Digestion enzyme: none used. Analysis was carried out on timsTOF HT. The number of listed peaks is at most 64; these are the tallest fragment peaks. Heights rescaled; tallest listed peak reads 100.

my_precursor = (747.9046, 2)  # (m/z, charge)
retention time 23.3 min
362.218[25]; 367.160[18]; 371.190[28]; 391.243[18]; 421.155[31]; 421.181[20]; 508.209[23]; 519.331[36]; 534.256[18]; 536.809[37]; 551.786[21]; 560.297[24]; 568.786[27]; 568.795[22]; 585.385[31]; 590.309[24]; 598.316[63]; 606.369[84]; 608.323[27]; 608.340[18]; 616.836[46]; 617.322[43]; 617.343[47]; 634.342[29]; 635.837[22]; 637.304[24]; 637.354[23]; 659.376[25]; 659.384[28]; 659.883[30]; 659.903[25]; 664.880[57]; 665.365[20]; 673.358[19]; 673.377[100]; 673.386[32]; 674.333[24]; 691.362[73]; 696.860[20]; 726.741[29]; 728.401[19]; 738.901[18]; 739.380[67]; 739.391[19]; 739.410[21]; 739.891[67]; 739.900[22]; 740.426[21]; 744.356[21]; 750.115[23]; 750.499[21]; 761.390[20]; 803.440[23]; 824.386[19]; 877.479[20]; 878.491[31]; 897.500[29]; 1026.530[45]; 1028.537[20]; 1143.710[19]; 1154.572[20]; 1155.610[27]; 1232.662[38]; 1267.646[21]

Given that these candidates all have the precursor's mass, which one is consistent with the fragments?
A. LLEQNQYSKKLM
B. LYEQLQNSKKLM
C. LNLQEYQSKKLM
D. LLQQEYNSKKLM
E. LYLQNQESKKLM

C
The b and y ions that match come to 9 for A, 8 for B, 14 for C, 7 for D and 7 for E.

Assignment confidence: very strong, 99%
Interpreted peaks: 673.377 (b11++), 606.369 (y5), 691.362 (y11++), 598.316 (b5), 617.343 (b10++ iso1), 616.836 (b10++), 1026.530 (y8), 1232.662 (b10), 519.331 (y4), 634.342 (y10++), 897.500 (y7), 608.323 (b10-NH3++), 568.795 (y9-H2O++), 744.356 (b6-NH3), 1267.646 (y10), 761.390 (b6), 1154.572 (y9), 739.391 (parent-NH3++), 738.901 (parent-H2O++), 391.243 (y3), 534.256 (LQEY internal)